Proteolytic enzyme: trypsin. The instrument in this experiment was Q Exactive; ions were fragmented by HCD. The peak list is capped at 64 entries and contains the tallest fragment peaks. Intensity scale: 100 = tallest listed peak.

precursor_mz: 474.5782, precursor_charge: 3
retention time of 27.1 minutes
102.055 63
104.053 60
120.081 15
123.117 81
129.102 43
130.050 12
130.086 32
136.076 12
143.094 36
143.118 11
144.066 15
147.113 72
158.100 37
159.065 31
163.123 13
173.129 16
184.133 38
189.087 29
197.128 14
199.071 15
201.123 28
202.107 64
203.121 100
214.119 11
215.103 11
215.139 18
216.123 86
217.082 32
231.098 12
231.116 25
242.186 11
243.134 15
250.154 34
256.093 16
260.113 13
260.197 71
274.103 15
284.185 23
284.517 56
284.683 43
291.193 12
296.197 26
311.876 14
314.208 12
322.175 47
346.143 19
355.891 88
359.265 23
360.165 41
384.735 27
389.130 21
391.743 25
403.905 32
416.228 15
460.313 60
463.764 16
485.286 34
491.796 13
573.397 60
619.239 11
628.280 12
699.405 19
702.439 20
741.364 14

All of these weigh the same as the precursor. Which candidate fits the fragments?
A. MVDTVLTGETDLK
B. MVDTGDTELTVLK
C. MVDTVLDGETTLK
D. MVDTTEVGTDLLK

Select B (MVDTGDTELTVLK). Tally of matched b and y ions: 4 for A, 9 for B, 4 for C and 4 for D.

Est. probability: 0.99
Ion assignments: 102.055 is immonium E, 104.053 is immonium M, 129.102 is y1-H2O, 130.086 is y1-NH3, 147.113 is y1, 203.121 is a2, 231.116 is b2, 242.186 is y2-H2O, 256.093 is int. DTG-H2O, 260.197 is y2, 274.103 is int. DTG, 296.197 is int. LTV-H2O, 314.208 is int. LTV, 346.143 is b3, 359.265 is y3, 389.130 is int. DTGD, 460.313 is y4, 573.397 is y5, 619.239 is b6, 702.439 is y6